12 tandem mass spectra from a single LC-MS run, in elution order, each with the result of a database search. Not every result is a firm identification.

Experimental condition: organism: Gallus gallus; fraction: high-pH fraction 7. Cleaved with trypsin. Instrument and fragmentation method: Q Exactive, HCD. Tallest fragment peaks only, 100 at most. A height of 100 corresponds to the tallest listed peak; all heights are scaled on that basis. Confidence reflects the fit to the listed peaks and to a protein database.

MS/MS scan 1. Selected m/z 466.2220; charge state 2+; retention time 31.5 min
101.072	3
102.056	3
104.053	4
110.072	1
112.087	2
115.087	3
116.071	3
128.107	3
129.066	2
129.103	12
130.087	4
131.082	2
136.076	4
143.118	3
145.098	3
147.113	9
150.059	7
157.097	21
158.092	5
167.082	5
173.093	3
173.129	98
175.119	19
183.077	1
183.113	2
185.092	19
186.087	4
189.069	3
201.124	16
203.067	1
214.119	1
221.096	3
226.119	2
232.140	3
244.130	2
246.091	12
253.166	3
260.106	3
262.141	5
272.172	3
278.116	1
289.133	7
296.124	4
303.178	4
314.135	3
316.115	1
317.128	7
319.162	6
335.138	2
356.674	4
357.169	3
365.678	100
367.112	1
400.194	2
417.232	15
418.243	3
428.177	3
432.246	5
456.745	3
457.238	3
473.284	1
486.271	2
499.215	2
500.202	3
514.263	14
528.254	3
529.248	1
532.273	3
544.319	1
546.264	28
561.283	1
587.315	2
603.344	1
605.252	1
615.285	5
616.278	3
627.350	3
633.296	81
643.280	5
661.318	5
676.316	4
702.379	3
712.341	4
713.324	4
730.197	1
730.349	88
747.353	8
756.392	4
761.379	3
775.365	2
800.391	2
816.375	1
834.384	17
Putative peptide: PSAEDLGDK - probable
Chemical formula: C38H62N10O17; Monoisotopic mass: 930.4294 Da; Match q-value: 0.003
Peak assignments:
147.113 y1+
262.141 y2+
319.162 y3+
432.246 y4+
676.316 y6+
747.353 y7+
834.384 y8+
185.092 b2+
500.202 b5+
129.103 y1-H2O+
130.087 y1-NH3+
244.130 y2-H2O+
816.375 y8-H2O+
167.082 b2-H2O+
157.097 a2+
102.056 imm(E)

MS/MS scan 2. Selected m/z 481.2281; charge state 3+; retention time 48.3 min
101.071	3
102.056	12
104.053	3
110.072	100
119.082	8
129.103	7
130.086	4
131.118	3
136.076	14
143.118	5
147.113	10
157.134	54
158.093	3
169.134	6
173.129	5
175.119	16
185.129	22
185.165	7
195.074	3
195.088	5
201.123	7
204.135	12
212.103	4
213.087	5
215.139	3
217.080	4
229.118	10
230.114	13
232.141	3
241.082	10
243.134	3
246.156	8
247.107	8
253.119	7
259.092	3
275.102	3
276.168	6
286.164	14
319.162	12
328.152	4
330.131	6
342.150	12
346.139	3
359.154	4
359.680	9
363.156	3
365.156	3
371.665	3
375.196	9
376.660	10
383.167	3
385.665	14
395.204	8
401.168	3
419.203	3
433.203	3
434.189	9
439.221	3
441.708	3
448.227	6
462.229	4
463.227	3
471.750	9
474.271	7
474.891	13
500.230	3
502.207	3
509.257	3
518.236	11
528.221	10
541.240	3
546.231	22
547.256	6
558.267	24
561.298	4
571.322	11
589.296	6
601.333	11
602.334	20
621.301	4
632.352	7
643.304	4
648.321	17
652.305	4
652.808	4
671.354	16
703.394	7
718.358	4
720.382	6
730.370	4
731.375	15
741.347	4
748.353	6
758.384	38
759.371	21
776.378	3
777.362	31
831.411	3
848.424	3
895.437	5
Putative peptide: HGSTYHSLYGYR as its M+1 isotope - confident
Chemical formula: C65H89N19O19; Monoisotopic mass: 1439.6582 Da; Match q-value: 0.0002
Peak assignments:
175.119 y1+
395.204 y3+
558.267 y4+
671.354 y5+
758.384 y6+
895.437 y7+
448.227 y7++
652.305 y11++
195.088 b2+
383.167 b4+
546.231 b5+
342.150 b6++
385.665 b7++
158.093 y1-NH3+
541.240 y4-NH3+
439.221 y7-H2O++
643.304 y11-H2O++
365.156 b4-H2O+
528.221 b5-H2O+
376.660 b7-H2O++
433.203 b8-H2O++
518.236 a5+
474.891 p-H2O+++
110.072 imm(H)
136.076 imm(Y)
652.808 y11++ isotope

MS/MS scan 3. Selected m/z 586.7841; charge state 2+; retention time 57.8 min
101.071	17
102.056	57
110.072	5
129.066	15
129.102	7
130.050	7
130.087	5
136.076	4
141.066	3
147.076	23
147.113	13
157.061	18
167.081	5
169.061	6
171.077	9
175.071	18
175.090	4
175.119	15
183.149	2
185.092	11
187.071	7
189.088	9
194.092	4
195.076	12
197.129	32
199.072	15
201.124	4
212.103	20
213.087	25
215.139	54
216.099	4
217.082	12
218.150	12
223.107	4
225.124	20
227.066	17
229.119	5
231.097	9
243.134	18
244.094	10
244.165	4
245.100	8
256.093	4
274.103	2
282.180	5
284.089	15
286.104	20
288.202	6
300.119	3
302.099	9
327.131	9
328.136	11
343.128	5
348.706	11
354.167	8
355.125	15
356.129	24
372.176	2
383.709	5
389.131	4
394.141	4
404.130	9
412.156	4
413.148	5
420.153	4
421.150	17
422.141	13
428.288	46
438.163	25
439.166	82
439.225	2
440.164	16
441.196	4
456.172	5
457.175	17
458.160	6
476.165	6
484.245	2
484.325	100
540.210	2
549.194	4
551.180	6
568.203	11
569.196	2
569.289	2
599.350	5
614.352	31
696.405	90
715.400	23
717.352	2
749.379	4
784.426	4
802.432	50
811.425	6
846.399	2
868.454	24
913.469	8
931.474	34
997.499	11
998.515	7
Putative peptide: SSEGDPDPVLR as its M+1 isotope - confident
Chemical formula: C48H78N14O20; Monoisotopic mass: 1170.5517 Da; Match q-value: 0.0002
Peak assignments:
175.119 y1+
288.202 y2+
484.325 y4+
599.350 y5+
696.405 y6+
348.706 y6++
811.425 y7+
868.454 y8+
997.499 y9+
175.071 b2+
476.165 b5+
157.061 b2-H2O+
286.104 b3-H2O+
343.128 b4-H2O+
147.076 a2+
256.093 int SEG-H2O
274.103 int SEG
284.089 int EGD-H2O
302.099 int EGD
389.131 int SEGD
102.056 imm(E)

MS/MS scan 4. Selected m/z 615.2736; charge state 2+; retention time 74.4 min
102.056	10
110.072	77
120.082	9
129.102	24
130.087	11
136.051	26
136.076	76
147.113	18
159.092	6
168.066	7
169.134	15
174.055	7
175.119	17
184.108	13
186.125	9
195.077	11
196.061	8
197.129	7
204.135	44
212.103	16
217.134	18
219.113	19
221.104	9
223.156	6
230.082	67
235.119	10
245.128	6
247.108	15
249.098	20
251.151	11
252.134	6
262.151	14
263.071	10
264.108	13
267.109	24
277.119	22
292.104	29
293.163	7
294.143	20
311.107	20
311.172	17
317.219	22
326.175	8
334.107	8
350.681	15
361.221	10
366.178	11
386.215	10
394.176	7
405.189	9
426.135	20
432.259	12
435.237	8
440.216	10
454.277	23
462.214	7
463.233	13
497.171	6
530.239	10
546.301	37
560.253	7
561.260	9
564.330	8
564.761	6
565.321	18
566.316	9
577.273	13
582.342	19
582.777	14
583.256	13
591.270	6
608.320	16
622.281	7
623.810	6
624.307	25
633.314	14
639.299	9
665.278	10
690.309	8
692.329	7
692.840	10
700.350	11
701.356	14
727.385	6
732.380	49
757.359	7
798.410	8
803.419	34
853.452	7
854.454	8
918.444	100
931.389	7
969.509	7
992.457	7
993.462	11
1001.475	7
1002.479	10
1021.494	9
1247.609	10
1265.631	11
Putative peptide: YM[Oxidation]DAWNAVSR as its M+1 isotope - confident
Chemical formula: C53H77N15O17S; Monoisotopic mass: 1227.5343 Da; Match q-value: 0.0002
Peak assignments:
175.119 y1+
262.151 y2+
361.221 y3+
432.259 y4+
546.301 y5+
732.380 y6+
803.419 y7+
918.444 y8+
311.107 b2+
426.135 b3+
497.171 b4+
245.128 y2-NH3+
247.108 b2-CH4SO+
582.777 p-CH4SO++
334.107 int M[Oxidation]DA
136.076 imm(Y)
159.092 imm(W)

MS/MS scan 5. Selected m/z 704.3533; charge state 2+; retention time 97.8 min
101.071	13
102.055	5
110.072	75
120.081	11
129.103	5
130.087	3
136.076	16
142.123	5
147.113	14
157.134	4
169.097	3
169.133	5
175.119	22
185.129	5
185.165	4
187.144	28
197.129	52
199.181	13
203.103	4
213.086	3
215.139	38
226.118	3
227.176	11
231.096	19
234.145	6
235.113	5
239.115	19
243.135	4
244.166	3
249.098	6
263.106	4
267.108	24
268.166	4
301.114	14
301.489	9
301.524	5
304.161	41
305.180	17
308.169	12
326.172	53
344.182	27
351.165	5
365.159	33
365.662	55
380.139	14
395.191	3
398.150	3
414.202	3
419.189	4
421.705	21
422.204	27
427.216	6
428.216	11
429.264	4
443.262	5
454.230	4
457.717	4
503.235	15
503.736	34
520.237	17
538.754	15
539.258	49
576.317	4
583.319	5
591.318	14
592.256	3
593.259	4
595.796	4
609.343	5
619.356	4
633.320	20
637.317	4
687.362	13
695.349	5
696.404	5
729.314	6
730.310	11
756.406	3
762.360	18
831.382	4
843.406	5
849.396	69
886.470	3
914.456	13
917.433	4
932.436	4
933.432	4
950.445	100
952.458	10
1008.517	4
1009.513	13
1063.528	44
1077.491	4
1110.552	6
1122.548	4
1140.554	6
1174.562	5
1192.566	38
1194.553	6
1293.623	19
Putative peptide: ITELTSELTDER as its M+1 isotope - confident
Chemical formula: C58H99N15O25; Monoisotopic mass: 1405.6937 Da; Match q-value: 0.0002
Peak assignments:
175.119 y1+
304.161 y2+
419.189 y3+
520.237 y4+
633.320 y5+
762.360 y6+
849.396 y7+
950.445 y8+
1063.528 y9+
1192.566 y10+
1293.623 y11+
215.139 b2+
344.182 b3+
831.382 y7-H2O+
932.436 y8-H2O+
1174.562 y10-H2O+
197.129 b2-H2O+
326.172 b3-H2O+
187.144 a2+
203.103 int TE-CO
213.086 int TE-H2O
231.096 int TE
243.135 int EL
102.055 imm(E)
933.432 y8-H2O+ isotope

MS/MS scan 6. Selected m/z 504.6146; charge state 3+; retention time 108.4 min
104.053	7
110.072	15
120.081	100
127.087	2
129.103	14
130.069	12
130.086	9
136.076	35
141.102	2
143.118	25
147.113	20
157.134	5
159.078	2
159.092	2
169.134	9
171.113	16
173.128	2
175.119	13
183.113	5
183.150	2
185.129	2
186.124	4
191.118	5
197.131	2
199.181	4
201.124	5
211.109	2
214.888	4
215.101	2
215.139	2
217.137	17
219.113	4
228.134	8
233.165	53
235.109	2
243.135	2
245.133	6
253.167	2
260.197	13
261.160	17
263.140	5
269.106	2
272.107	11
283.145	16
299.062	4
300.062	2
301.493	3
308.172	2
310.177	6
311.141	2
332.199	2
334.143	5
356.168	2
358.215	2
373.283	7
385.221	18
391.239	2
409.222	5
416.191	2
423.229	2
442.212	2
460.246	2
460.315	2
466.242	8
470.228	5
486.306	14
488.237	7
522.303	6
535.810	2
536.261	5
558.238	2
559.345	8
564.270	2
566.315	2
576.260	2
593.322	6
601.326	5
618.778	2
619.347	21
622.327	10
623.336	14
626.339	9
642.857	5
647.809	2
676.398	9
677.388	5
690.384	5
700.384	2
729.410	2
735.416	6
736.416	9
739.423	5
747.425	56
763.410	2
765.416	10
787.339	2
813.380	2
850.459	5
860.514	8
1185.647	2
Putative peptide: LNVDFALIHK[Carbamidomethyl]ER - possible or LNVDFALIH[Carbamidomethyl]KER - unlikely
Localization is not certain.
Peak assignments under the best match:
175.119 y1+
626.339 y4+
739.423 y5+
535.810 y8++
1185.647 y9+
593.322 y9++
642.857 y10++
228.134 b2+
211.109 b2-NH3+
310.177 b3-NH3+
332.199 int FAL
334.143 int DFA
110.072 imm(H)
120.081 imm(F)

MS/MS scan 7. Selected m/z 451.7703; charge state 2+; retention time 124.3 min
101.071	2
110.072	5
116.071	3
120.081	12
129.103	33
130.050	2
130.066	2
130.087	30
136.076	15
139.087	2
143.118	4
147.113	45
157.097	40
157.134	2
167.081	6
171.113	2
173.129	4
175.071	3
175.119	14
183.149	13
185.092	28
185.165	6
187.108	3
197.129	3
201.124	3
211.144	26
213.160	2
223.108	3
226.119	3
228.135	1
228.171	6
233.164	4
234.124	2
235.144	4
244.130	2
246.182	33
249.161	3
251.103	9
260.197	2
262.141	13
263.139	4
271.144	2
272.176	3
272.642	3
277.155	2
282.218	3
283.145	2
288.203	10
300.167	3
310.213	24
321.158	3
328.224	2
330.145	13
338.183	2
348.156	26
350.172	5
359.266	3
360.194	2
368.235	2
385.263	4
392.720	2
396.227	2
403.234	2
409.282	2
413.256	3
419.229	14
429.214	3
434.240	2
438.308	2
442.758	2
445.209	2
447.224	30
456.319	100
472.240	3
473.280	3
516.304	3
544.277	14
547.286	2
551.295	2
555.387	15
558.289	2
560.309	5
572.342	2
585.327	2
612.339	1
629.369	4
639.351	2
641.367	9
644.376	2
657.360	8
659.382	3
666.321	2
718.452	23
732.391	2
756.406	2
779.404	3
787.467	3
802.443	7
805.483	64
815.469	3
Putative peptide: PSYVPIVK - confident
Chemical formula: C44H71N9O11; Monoisotopic mass: 901.5273 Da; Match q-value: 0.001
Peak assignments:
147.113 y1+
246.182 y2+
359.266 y3+
456.319 y4+
555.387 y5+
718.452 y6+
805.483 y7+
185.092 b2+
348.156 b3+
447.224 b4+
544.277 b5+
657.360 b6+
129.103 y1-H2O+
130.087 y1-NH3+
228.171 y2-H2O+
438.308 y4-H2O+
787.467 y7-H2O+
167.081 b2-H2O+
330.145 b3-H2O+
429.214 b4-H2O+
639.351 b6-H2O+
157.097 a2+
419.229 a4+
629.369 a6+
183.149 int PI-CO
185.165 int IV-CO
197.129 int VP
211.144 int PI
213.160 int IV
223.108 int SY-CO
235.144 int YV-CO
251.103 int SY
263.139 int YV
310.213 int VPI
350.172 int SYV
360.194 int YVP
409.282 int VPIV
473.280 int YVPI
136.076 imm(Y)

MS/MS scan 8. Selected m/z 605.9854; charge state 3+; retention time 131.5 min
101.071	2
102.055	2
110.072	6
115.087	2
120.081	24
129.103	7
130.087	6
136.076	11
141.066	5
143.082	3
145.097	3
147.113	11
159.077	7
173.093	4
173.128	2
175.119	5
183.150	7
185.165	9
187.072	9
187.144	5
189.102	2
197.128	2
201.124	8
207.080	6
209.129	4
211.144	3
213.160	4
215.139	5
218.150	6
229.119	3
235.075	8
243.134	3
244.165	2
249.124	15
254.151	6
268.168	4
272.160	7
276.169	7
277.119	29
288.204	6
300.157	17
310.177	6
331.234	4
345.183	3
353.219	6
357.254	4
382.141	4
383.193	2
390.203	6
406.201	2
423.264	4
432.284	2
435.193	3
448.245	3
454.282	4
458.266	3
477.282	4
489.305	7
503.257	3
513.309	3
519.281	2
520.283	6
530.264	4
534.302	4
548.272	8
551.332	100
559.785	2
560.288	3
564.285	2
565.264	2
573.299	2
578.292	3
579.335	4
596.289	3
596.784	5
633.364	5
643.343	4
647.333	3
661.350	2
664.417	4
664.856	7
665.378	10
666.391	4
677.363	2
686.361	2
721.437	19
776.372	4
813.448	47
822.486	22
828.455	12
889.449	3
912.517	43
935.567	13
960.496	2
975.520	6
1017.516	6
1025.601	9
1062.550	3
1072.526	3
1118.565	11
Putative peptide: ATISNPITGALETAHYR as its M+1 isotope - probable
Chemical formula: C79H127N23O26; Monoisotopic mass: 1813.9323 Da; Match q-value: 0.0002
Peak assignments:
175.119 y1+
647.333 y5+
776.372 y6+
889.449 y7+
960.496 y8+
1017.516 y9+
1118.565 y10+
559.785 y10++
664.856 y12++
173.093 b2+
268.168 b3-H2O+
145.097 a2+
102.055 imm(E)
110.072 imm(H)
136.076 imm(Y)
560.288 y10++ isotope

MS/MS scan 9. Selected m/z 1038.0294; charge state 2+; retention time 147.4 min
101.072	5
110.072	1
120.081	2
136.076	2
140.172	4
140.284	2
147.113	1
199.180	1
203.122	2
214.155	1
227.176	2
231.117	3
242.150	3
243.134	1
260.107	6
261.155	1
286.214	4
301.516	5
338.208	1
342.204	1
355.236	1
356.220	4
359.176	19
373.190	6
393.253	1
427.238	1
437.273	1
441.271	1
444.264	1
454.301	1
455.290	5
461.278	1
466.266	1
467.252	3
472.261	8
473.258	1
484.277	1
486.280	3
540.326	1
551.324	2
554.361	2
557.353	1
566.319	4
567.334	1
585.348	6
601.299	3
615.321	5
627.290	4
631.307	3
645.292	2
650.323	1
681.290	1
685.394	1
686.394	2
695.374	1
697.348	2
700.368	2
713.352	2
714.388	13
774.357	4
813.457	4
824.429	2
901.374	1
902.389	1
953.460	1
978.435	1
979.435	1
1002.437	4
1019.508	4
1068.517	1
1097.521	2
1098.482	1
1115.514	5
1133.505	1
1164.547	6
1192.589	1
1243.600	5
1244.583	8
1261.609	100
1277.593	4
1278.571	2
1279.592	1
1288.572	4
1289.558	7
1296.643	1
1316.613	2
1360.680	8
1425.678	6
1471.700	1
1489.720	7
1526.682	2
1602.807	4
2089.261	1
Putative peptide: VMQLLEVPPNEENGYTIK as its M+1 isotope - confident
Chemical formula: C92H148N22O30S; Monoisotopic mass: 2073.0452 Da; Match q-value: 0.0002
Peak assignments:
147.113 y1+
695.374 y6+
953.460 y8+
1164.547 y10+
1261.609 y11+
631.307 y11++
1360.680 y12+
1489.720 y13+
1602.807 y14+
231.117 b2+
359.176 b3+
472.261 b4+
585.348 b5+
714.388 b6+
813.457 b7+
1243.600 y11-H2O+
1244.583 y11-NH3+
1471.700 y13-H2O+
567.334 b5-H2O+
203.122 a2+
444.264 a4+
557.353 a5+
686.394 a6+
199.180 int LL-CO
214.155 int QL-CO
227.176 int LL
242.150 int QL
243.134 int LE
260.107 int MQ
338.208 int LLE-H2O
342.204 int LEV
355.236 int QLL
356.220 int LLE
373.190 int MQL
455.290 int LLEV
484.277 int QLLE
486.280 int MQLL
681.290 int PPNEEN
101.072 imm(Q)
136.076 imm(Y)

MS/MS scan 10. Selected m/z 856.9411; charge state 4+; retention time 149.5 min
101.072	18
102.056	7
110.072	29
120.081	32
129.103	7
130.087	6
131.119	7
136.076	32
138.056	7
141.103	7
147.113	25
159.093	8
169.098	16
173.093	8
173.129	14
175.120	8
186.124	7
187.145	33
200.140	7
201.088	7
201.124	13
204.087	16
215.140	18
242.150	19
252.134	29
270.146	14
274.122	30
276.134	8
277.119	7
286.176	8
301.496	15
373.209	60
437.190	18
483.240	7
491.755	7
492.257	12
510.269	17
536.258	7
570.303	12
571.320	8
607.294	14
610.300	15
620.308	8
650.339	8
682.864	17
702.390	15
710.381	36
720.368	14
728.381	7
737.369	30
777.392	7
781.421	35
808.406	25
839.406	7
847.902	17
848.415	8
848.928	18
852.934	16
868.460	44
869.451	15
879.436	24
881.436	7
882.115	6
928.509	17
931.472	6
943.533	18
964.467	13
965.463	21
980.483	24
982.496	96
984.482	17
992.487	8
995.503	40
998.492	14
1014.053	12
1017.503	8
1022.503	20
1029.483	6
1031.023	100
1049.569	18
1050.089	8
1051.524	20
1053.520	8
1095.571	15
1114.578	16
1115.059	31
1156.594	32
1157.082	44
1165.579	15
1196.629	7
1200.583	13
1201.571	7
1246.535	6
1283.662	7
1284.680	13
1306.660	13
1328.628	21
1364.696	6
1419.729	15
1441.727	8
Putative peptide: TIAFHSAETLEQIK[Carbamidomethyl]SFEAPATINSASLHPEK - likely or TIAFHSAETLEQIKSFE[Carbamidomethyl]APATINSASLHPEK - unlikely
Localization is not certain.
Peak assignments under the best match:
147.113 y1+
373.209 y3+
510.269 y4+
710.381 y6+
781.421 y7+
868.460 y8+
982.496 y9+
491.755 y9++
1095.571 y10+
1196.629 y11+
1364.696 y13+
682.864 y13++
1284.680 y23++
215.140 b2+
286.176 b3+
570.303 b5+
728.381 b7+
1200.583 b11+
1328.628 b12+
1441.727 b13+
995.503 b17++
1031.023 b18++
1115.059 b20++
1165.579 b21++
777.392 b21+++
882.115 b24+++
129.103 y1-H2O+
130.087 y1-NH3+
492.257 y4-H2O+
964.467 y9-H2O+
965.463 y9-NH3+
483.240 y9-NH3++
1419.729 y26-NH3++
839.406 b8-H2O+
1053.520 b10-H2O+
848.928 b15-NH3++
1022.503 b18-NH3++
1156.594 b21-H2O++
1157.082 b21-NH3++
187.145 a2+
141.103 int AP-CO
169.098 int AP
173.093 int AT
173.129 int SL-CO
201.088 int AE
201.124 int SL
242.150 int QI
252.134 int PAT-H2O
270.146 int PAT
277.119 int FE
101.072 imm(Q)
102.056 imm(E)
110.072 imm(H)
120.081 imm(F)

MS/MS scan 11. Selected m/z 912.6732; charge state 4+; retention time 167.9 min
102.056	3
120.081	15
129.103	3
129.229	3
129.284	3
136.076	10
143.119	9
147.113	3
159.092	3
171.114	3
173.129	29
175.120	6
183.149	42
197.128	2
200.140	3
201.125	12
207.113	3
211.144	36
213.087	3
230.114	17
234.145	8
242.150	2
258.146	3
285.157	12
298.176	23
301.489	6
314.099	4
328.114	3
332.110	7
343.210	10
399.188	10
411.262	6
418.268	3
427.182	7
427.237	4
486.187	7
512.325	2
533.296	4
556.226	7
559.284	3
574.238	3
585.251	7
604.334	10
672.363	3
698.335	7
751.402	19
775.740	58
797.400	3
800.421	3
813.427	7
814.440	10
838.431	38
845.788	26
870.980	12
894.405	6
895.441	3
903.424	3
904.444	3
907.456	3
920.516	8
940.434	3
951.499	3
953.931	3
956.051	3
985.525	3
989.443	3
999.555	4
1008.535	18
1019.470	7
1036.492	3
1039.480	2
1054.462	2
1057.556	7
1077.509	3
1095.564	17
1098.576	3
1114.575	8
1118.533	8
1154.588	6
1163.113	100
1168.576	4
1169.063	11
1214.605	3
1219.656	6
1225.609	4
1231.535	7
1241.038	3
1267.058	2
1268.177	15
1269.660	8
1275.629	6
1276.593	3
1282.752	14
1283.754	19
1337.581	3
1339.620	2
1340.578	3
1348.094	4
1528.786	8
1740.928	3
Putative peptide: ESDLEC[Carbamidomethyl]SESTQEHKPISFGFGNASGLSFADLASK as its M+2 isotope - probable
Chemical formula: C156H237N41O58S; Monoisotopic mass: 3644.6577 Da; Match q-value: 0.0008
Peak assignments:
147.113 y1+
234.145 y2+
418.268 y4+
533.296 y5+
604.334 y6+
751.402 y7+
838.431 y8+
1008.535 y10+
1095.564 y11+
1057.556 y21++
332.110 b3+
574.238 b5+
1348.094 b25++
129.103 y1-H2O+
201.125 y4-NH3++
258.146 y5-H2O++
314.099 b3-H2O+
427.182 b4-H2O+
556.226 b5-H2O+
1231.535 b22-H2O++
1267.058 b23-H2O++
102.056 a1+
298.176 int PIS
120.081 imm(F)

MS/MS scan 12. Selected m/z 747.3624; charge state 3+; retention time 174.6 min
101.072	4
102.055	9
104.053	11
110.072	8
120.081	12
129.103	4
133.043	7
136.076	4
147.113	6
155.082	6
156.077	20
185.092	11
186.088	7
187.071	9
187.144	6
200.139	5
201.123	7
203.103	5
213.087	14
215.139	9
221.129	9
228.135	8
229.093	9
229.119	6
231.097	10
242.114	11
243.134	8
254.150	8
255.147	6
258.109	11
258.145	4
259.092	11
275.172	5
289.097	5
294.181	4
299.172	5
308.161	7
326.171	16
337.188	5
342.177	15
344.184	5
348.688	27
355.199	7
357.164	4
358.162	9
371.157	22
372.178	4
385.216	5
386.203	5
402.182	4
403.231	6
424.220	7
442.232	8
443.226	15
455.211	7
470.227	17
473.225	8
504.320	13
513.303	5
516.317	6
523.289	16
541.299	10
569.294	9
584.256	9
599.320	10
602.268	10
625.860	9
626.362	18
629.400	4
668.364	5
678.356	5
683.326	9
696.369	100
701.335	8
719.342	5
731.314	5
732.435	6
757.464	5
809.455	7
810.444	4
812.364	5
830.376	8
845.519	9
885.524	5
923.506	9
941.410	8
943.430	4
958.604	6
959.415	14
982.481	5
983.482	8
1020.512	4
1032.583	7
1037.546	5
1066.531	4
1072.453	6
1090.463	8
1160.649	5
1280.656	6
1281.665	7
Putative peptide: ETIEEVEEMLNNLPGVTSVH - confident
Chemical formula: C95H154N24O36S; Monoisotopic mass: 2239.0678 Da; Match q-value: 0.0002
Peak assignments:
156.077 y1+
255.147 y2+
342.177 y3+
443.226 y4+
599.320 y6+
696.369 y7+
348.688 y7++
809.455 y8+
923.506 y9+
1037.546 y10+
1281.665 y12+
231.097 b2+
344.184 b3+
473.225 b4+
602.268 b5+
701.335 b6+
830.376 b7+
959.415 b8+
1090.463 b9+
678.356 y7-H2O+
1020.512 y10-NH3+
213.087 b2-H2O+
326.171 b3-H2O+
455.211 b4-H2O+
584.256 b5-H2O+
683.326 b6-H2O+
812.364 b7-H2O+
941.410 b8-H2O+
1072.453 b9-H2O+
102.055 a1+
203.103 a2+
155.082 int PG
187.144 int TI-CO
200.139 int LN-CO
201.123 int VT
215.139 int TI
228.135 int LN
229.093 int NN
229.119 int EV
243.134 int IE
254.150 int PGV
258.145 int GVT
259.092 int EE
355.199 int PGVT
358.162 int EEV
372.178 int IEE
442.232 int PGVTS
541.299 int PGVTSV
104.053 imm(M)
110.072 imm(H)